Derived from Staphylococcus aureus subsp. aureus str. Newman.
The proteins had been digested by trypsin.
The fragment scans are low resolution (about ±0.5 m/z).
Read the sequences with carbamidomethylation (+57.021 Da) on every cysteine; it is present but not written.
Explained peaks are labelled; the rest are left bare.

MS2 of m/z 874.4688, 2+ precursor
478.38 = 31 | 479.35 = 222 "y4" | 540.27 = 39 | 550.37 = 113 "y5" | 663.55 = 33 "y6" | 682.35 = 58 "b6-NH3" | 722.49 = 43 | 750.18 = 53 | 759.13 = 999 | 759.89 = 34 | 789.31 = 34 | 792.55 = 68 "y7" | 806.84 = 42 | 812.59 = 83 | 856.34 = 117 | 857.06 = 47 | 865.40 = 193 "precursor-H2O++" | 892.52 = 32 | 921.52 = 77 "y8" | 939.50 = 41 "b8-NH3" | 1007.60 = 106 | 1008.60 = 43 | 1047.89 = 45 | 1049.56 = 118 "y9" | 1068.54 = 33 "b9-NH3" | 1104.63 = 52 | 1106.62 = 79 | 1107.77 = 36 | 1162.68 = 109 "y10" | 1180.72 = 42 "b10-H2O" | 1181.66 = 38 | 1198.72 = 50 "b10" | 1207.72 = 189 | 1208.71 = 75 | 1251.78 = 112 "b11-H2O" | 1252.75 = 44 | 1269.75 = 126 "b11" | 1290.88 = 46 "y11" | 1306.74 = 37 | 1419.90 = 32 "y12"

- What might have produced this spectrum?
  QSIEQLQEELAPNLK(+8), 99%

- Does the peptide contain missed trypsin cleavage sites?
  None present.